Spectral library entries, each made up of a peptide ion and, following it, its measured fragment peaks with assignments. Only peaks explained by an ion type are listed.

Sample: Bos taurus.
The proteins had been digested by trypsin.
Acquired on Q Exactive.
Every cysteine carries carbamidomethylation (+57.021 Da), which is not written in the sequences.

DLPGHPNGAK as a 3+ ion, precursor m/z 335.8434
<pre>
1. 110.072 ... 41 <H immonium>
2. 127.087 ... 2 <int PG-CO>
3. 129.103 ... 11 <y1-H2O>
4. 130.087 ... 8 <y1-NH3>
5. 138.092 ... 3 <y3^2>
6. 147.113 ... 8 <y1>
7. 155.082 ... 4 <int PG>
8. 167.094 ... 3 <int GH-CO>
9. 195.089 ... 7 <int GH>
10. 201.124 ... 100 <a2>
11. 212.104 ... 2 <int PN>
12. 218.151 ... 2 <y2>
13. 229.119 ... 6 <b2>
14. 235.120 ... 2 <int HP>
15. 243.638 ... 2 <y5^2>
16. 259.806 ... 1 <y8^3>
17. 269.125 ... 5 <int PNG>
18. 275.172 ... 5 <y3>
19. 292.142 ... 15 <int PGH>
20. 312.168 ... 9 <y6^2>
21. 340.163 ... 5 <int PNGA>
22. 340.678 ... 3 <y7^2>
23. 372.190 ... 2 <y4-NH3>
24. 389.205 ... 9 <y8^2>
25. 389.216 ... 4 <y4>
26. 469.243 ... 3 <y5-NH3>
27. 486.269 ... 41 <y5>
28. 560.260 ... 2 <int PGHPNG>
29. 623.328 ... 3 <y6>
30. 680.350 ... 10 <y7>
</pre>
Assignment confidence: 0.99

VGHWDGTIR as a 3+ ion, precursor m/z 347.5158
<pre>
1. 110.072 ... 70 <H immonium>
2. 129.103 ... 25 <a2>
3. 158.093 ... 7 <y1-NH3>
4. 159.092 ... 21 <W immonium>
5. 175.120 ... 48 <y1>
6. 271.178 ... 8 <y2-NH3>
7. 288.204 ... 29 <y2>
8. 294.157 ... 8 <b3>
9. 381.168 ... 13 <int GHW>
10. 389.252 ... 11 <y3>
11. 428.263 ... 6 <y4-H2O>
12. 442.724 ... 6 <y7^2>
13. 446.274 ... 54 <y4>
14. 462.230 ... 5 <b4-H2O>
15. 471.234 ... 17 <y8^2>
16. 496.196 ... 13 <int GHWD>
17. 543.292 ... 6 <y5-H2O>
18. 561.301 ... 35 <y5>
19. 729.370 ... 17 <y6-H2O>
20. 747.381 ... 100 <y6>
</pre>
Assignment confidence: 0.99

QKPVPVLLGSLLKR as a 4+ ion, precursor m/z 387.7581
<pre>
1. 175.120 ... 25 <y1>
2. 239.151 ... 4 <b2-H2O>
3. 240.136 ... 14 <b2-NH3>
4. 258.146 ... 4 <int LGS>
5. 294.183 ... 13 <int PVP>
6. 303.216 ... 11 <y2>
7. 310.214 ... 10 <int PVL>
8. 325.225 ... 4 <int KPV>
9. 337.189 ... 14 <b3-NH3>
10. 337.223 ... 12 <y6^2>
11. 354.215 ... 4 <b3>
12. 371.229 ... 24 <int LLGS>
13. 393.765 ... 13 <y7^2>
14. 416.300 ... 19 <y3>
15. 435.274 ... 11 <b4-H2O>
16. 436.258 ... 42 <b4-NH3>
17. 450.308 ... 10 <y8^2>
18. 453.284 ... 10 <b4>
19. 529.384 ... 9 <y4>
20. 533.310 ... 5 <b5-NH3>
21. 616.416 ... 17 <y5>
22. 632.379 ... 5 <b6-NH3>
23. 673.438 ... 100 <y6>
24. 786.522 ... 41 <y7>
25. 899.607 ... 10 <y8>
</pre>
Assignment confidence: 0.99

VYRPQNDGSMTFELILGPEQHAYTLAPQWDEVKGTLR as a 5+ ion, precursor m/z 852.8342
<pre>
1. 104.054 ... 8 <M immonium>
2. 120.082 ... 30 <F immonium>
3. 136.076 ... 10 <Y immonium>
4. 159.092 ... 8 <W immonium>
5. 175.118 ... 8 <y1>
6. 215.127 ... 9 <y4-NH3^2>
7. 221.129 ... 10 <int TF-CO>
8. 226.119 ... 23 <int PQ>
9. 243.136 ... 11 <int EL>
10. 249.124 ... 16 <int TF>
11. 277.120 ... 22 <int FE>
12. 378.170 ... 11 <int TFE>
13. 390.205 ... 12 <int FEL>
14. 419.242 ... 21 <b3>
15. 446.274 ... 17 <y4>
16. 552.298 ... 9 <y9^2>
17. 574.370 ... 12 <y5>
18. 625.288 ... 12 <b11^2>
19. 664.855 ... 81 <y11^2>
20. 689.818 ... 10 <b12-H2O^2>
21. 700.370 ... 16 <y12^2>
22. 754.339 ... 6 <b13-H2O^2>
23. 754.838 ... 7 <b13-NH3^2>
24. 763.345 ... 29 <b13^2>
25. 780.402 ... 26 <y20^3>
26. 799.409 ... 100 <y21^3>
27. 807.435 ... 6 <y14^2>
28. 811.380 ... 6 <b14-NH3^2>
29. 819.887 ... 23 <b14^2>
30. 837.104 ... 47 <y22^3>
31. 874.799 ... 21 <y23^3>
32. 876.437 ... 8 <b15^2>
33. 888.973 ... 7 <y15^2>
34. 912.493 ... 9 <y24^3>
35. 917.510 ... 13 <y8>
36. 924.493 ... 6 <y16^2>
37. 993.025 ... 7 <y17^2>
38. 1017.482 ... 8 <b9>
39. 1103.591 ... 12 <y9>
40. 1148.521 ... 8 <b10>
41. 1198.611 ... 8 <y21^2>
42. 1249.570 ... 6 <b11>
43. 1328.703 ... 19 <y11>
</pre>
Assignment confidence: 0.99

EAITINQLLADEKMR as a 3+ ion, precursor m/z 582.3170
<pre>
1. 173.093 ... 48 <a2>
2. 175.120 ... 15 <y1>
3. 183.077 ... 24 <b2-H2O>
4. 201.088 ... 52 <b2>
5. 296.162 ... 15 <b3-H2O>
6. 356.194 ... 42 <int INQ>
7. 397.210 ... 37 <b4-H2O>
8. 457.242 ... 13 <int TINQ>
9. 563.300 ... 24 <y4>
10. 600.809 ... 12 <y10-NH3^2>
11. 609.321 ... 67 <y10^2>
12. 665.864 ... 29 <y11^2>
13. 678.327 ... 31 <y5>
14. 716.388 ... 40 <y12^2>
15. 749.364 ... 80 <y6>
16. 862.449 ... 100 <y7>
17. 975.533 ... 56 <y8>
18. 1103.593 ... 17 <y9>
19. 1217.636 ... 21 <y10>
</pre>
Assignment confidence: 0.99

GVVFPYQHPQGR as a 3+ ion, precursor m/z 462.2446
<pre>
1. 110.072 ... 7 <H immonium>
2. 120.081 ... 48 <F immonium>
3. 129.103 ... 81 <a2>
4. 136.076 ... 10 <Y immonium>
5. 157.098 ... 36 <b2>
6. 175.120 ... 9 <y1>
7. 217.134 ... 7 <int FP-CO>
8. 219.150 ... 35 <int VF-CO>
9. 229.130 ... 6 <y4^2>
10. 232.141 ... 5 <y2>
11. 233.129 ... 24 <int PY-CO>
12. 245.129 ... 5 <int FP>
13. 247.145 ... 9 <int VF>
14. 256.167 ... 25 <b3>
15. 261.124 ... 17 <int PY>
16. 297.660 ... 7 <y5^2>
17. 353.176 ... 6 <y6-NH3^2>
18. 361.690 ... 4 <y6^2>
19. 389.183 ... 21 <int PYQ>
20. 443.222 ... 17 <y7^2>
21. 457.253 ... 77 <y4>
22. 483.234 ... 5 <y8-NH3^2>
23. 491.748 ... 100 <y8^2>
24. 526.243 ... 9 <int PYQH>
25. 565.283 ... 29 <y9^2>
26. 594.313 ... 46 <y5>
27. 705.345 ... 5 <y6-NH3>
28. 722.372 ... 30 <y6>
29. 751.355 ... 33 <int PYQHPQ>
30. 885.436 ... 25 <y7>
31. 982.489 ... 28 <y8>
</pre>
Assignment confidence: 0.99